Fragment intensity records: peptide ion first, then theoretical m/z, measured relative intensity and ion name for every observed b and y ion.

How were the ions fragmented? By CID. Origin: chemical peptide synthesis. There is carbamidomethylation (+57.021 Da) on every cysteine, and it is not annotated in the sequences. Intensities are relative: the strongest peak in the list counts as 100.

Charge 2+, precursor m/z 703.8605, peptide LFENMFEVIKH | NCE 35
261.160 / 24 b2
284.172 / 23 y2
313.187 / 2 y5^2
390.202 / 19 b3
397.256 / 26 y3
452.241 / 3 y7^2
496.324 / 26 y4
504.245 / 14 b4
509.263 / 25 y8^2
573.784 / 94 y9^2
625.367 / 46 y5
626.326 / 14 b10^2
635.286 / 35 b5
647.318 / 100 y10^2
772.435 / 83 y6
782.354 / 11 b6
903.476 / 37 y7
911.397 / 13 b7
1010.465 / 46 b8
1017.519 / 70 y8
1123.549 / 65 b9
1146.561 / 83 y9
1251.644 / 30 b10
1293.630 / 4 y10

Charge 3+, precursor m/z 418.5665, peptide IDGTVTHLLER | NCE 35
175.119 / 1 y1
229.118 / 13 b2
265.668 / 1 y4^2
286.140 / 1 b3
304.162 / 1 y2
334.198 / 2 y5^2
362.685 / 1 b7^2
384.722 / 5 y6^2
387.187 / 1 b4
417.246 / 1 y3
434.256 / 13 y7^2
475.769 / 1 b9^2
484.780 / 3 y8^2
486.256 / 1 b5
513.291 / 100 y9^2
530.330 / 2 y4
540.290 / 1 b10^2
570.804 / 76 y10^2
667.389 / 1 y5
724.362 / 1 b7
768.436 / 1 y6
837.446 / 1 b8
867.505 / 1 y7

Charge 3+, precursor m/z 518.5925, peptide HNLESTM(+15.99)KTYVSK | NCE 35
147.113 / 1 y1
167.110 / 1 y3^2
183.100 / 1 b3^2
234.145 / 14 y2
247.622 / 1 b4^2
252.109 / 19 b2
291.138 / 1 b5^2
299.166 / 1 y5^2
333.213 / 6 y3
341.661 / 1 b6^2
363.213 / 3 y6^2
365.193 / 6 b3
415.179 / 1 b7^2
436.731 / 15 y7^2
479.227 / 5 b8^2
487.255 / 10 y8^2
494.236 / 41 b4
496.277 / 18 y4
529.750 / 3 b9^2
530.771 / 23 y9^2
581.268 / 7 b5
595.292 / 7 y10^2
597.324 / 36 y5
611.282 / 8 b10^2
651.834 / 57 y11^2
660.816 / 14 b11^2
682.315 / 12 b6
704.332 / 12 b12^2
708.856 / 100 y12^2
725.419 / 18 y6
829.351 / 14 b7
872.455 / 4 y7
957.446 / 2 b8
973.502 / 1 y8
1058.494 / 1 b9
1060.534 / 2 y9
1189.577 / 1 y10
1221.557 / 1 b10

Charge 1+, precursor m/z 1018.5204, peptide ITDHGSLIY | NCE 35
295.165 / 1 y2
330.166 / 1 b3
467.225 / 4 b4
495.281 / 1 y4
524.246 / 3 b5
552.303 / 1 y5
611.278 / 9 b6
689.362 / 8 y6
724.362 / 43 b7
804.389 / 5 y7
837.446 / 100 b8
905.436 / 1 y8

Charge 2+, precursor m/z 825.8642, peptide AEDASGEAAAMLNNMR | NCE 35
306.159 / 6 y2
316.114 / 4 b3
387.151 / 3 b4
420.202 / 13 y3
474.183 / 5 b5
531.205 / 4 b6
534.245 / 78 y4
589.276 / 1 y11^2
632.792 / 3 y12^2
647.329 / 80 y5
660.247 / 20 b7
668.311 / 4 y13^2
725.824 / 7 y14^2
731.284 / 31 b8
778.370 / 100 y6
790.346 / 2 y15^2
802.321 / 50 b9
849.407 / 99 y7
873.358 / 53 b10
920.444 / 66 y8
991.481 / 53 y9
1004.399 / 47 b11
1117.483 / 55 b12
1120.524 / 13 y10
1177.545 / 26 y11
1231.526 / 14 b13
1264.577 / 19 y12
1335.614 / 3 y13
1345.569 / 10 b14
1450.641 / 2 y14
1476.609 / 7 b15

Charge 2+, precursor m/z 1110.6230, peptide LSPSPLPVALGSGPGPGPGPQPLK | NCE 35
357.250 / 5 y3
385.208 / 1 b4
482.261 / 2 b5
485.308 / 1 y4
551.306 / 1 y12^2
582.361 / 5 y5
594.822 / 1 y13^2
595.345 / 10 b6
623.333 / 1 y14^2
639.382 / 1 y6
679.875 / 1 y15^2
692.398 / 1 b7
736.435 / 13 y7
764.928 / 1 y17^2
791.466 / 13 b8
793.457 / 3 y8
813.454 / 24 y18^2
862.503 / 9 b9
890.509 / 19 y9
918.523 / 31 y20^2
947.531 / 11 y10
975.587 / 28 b10
1032.609 / 7 b11
1044.584 / 48 y11
1101.605 / 21 y12
1119.641 / 5 b12
1176.662 / 12 b13
1188.637 / 25 y13
1245.659 / 100 y14
1273.715 / 1 b14
1330.737 / 5 b15
1358.743 / 35 y15
1427.789 / 1 b16
1429.780 / 47 y16
1484.811 / 5 b17
1528.848 / 4 y17
1625.901 / 86 y18
1638.885 / 2 b19
1735.938 / 1 b20
1738.985 / 3 y19
1836.038 / 9 y20
1863.996 / 7 b21
1923.070 / 2 y21

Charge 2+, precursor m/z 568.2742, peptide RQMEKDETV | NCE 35
219.134 / 15 y2
285.167 / 13 b2
296.153 / 3 y5^2
337.176 / 4 b5^2
348.177 / 3 y3
394.690 / 34 b6^2
416.207 / 34 b3
459.211 / 39 b7^2
463.203 / 1 y4
490.224 / 5 y8^2
509.735 / 67 b8^2
545.250 / 100 b4
591.298 / 11 y5
673.345 / 34 b5
720.341 / 2 y6
788.372 / 43 b6
851.382 / 3 y7
917.415 / 31 b7
979.440 / 4 y8
1018.462 / 1 b8